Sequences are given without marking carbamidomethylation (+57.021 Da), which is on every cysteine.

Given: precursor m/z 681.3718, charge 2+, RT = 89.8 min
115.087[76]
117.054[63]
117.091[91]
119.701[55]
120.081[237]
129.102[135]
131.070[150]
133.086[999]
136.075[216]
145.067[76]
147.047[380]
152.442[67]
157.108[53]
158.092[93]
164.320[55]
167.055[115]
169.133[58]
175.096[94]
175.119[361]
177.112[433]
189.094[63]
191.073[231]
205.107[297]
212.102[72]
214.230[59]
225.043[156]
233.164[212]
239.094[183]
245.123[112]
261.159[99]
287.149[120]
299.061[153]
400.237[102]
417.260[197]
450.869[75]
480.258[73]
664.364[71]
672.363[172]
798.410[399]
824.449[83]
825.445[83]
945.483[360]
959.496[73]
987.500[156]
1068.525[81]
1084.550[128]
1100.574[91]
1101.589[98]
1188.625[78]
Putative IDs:
1) LFRFPYYLSR - 99%
Modified residues: none; Monoisotopic mass: 1360.7292 Da; Precursor mass error: -0.1 ppm; Backbone bonds with an ion: 7 of 9; Residues the ladder does not order: L1-F2, P5-Y6
Fragment matches: y1 175.119, y6 798.410, y7 945.483, y8 1101.589, b2 261.159, b3 417.260, b6 824.449, b7 987.500, b8 1100.574, y1-H2O 157.108, y1-NH3 158.092, y2-NH3 245.123, y8-NH3 1084.550, b3-NH3 400.237, a2 233.164, precursor-H2O++ 672.363, F immonium 120.081, Y immonium 136.075

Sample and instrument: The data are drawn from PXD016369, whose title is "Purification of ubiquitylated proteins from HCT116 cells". The sample analysed here came from Homo sapiens. Sample details: strain: HCT116; material: cells; health: colon carcinoma; treatment: untreated; dose: 0 M; time: 0 min; extract: di-Gly peptide enrichment of TUBE-captured ubiquitylated proteins. The peptides come from proteins digested with trypsin. The measurements were made on Q Exactive.